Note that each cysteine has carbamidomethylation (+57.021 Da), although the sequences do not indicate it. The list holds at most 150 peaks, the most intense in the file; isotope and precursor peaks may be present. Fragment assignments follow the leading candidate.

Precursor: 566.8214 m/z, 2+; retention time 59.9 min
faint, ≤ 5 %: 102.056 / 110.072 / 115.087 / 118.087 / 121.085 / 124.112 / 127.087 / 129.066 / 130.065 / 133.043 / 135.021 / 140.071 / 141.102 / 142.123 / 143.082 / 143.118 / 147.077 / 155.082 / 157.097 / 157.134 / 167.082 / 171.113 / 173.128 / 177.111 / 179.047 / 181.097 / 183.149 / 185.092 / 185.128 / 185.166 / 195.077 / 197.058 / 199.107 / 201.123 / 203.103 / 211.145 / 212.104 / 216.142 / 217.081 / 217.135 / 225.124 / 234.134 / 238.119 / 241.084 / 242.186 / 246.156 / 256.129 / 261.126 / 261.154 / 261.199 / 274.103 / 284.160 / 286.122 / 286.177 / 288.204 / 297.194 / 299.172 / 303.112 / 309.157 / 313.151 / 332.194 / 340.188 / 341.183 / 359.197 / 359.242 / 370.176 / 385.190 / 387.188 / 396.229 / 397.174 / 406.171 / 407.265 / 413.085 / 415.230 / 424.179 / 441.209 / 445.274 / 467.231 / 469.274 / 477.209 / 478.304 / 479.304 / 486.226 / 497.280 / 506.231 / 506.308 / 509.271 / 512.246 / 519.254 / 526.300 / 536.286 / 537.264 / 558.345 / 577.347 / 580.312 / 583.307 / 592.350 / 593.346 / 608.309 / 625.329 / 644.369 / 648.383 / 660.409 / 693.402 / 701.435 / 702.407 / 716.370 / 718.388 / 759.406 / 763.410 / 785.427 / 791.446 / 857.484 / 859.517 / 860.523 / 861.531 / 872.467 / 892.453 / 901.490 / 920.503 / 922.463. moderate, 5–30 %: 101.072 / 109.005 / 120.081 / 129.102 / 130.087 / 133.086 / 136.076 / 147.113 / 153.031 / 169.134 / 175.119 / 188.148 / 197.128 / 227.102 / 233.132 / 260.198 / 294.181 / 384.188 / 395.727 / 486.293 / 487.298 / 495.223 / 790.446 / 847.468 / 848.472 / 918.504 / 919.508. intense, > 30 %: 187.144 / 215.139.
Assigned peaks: 120.081 -> immonium F, 121.085 -> immonium F+i, 129.102 -> y1-H2O, 130.087 -> y1-NH3, 147.113 -> y1, 187.144 -> a2, 188.148 -> a2+i, 197.128 -> b2-H2O, 215.139 -> b2, 216.142 -> b2+i, 238.119 -> internal-GPT-H2O, 256.129 -> internal-GPT, 286.177 -> b3, 294.181 -> y2, 299.172 -> internal-NAI, 313.151 -> internal-PTN, 384.188 -> internal-PTNA, 385.190 -> internal-PTNA+i, 395.727 -> y7²⁺, 396.229 -> y7²⁺+i, 407.265 -> y3, 415.230 -> y8-H2O²⁺, 478.304 -> y4, 479.304 -> y4+i, 592.350 -> y5, 790.446 -> y7, 791.446 -> y7+i, 847.468 -> y8, 848.472 -> y8+i, 918.504 -> y9, 919.508 -> y9+i
Rank 1: TLAGPTNAIFK (almost certain)
Modified residues: none; Error: -0.5 ppm; Protein: Poly(rC)-binding protein 2 (PCBP2, Q15366); Position in protein: 60-70; Protein's organism: Homo sapiens

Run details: The sample originates from Homo sapiens. The study characterises protein phosphorylation changes in human primary macrophages infected with influenza A virus (H3N2 Udorn) for 6 hours, compared with uninfected cells. Digested lysates were fractionated by strong cation exchange, and the fractions were phosphopeptide-enriched and analysed by LC-MS/MS. Sample conditions: material: primary macrophages; treatment: influenza A virus infection (H3N2 Udorn); time: 6 h; extract: phosphopeptide enrichment (iron affinity); method: Q Exactive positive DDA top10 HCD, 110 min gradient. The technique used to fragment the peptides was HCD.